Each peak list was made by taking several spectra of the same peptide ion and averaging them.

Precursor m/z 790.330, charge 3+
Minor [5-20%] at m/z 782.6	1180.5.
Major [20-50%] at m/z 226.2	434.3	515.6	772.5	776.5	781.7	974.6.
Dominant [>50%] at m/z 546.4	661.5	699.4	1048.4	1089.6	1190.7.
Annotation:
* 661.5 = y6 or y12(2+)
* 546.4 = y5
* 699.4 = b5
* 1190.7 = y11
* 1048.4 = b8
* 1089.6 = y10
* 974.6 = y9
* 226.2 = y2-18
Leading candidate: RYM[Oxidation]TMM[Oxidation]DSMTDAELDSTNPK
ID confidence: less likely
Lower-ranked matches: RYM[Oxidation]TM[Oxidation]MDSMTDAELDSTNPK, less likely; RYMTM[Oxidation]M[Oxidation]DSMTDAELDSTNPK, less likely

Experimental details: Species: Zea mays. Fragmented by HCD. Fragment masses are of low resolution, good to about 0.5 m/z.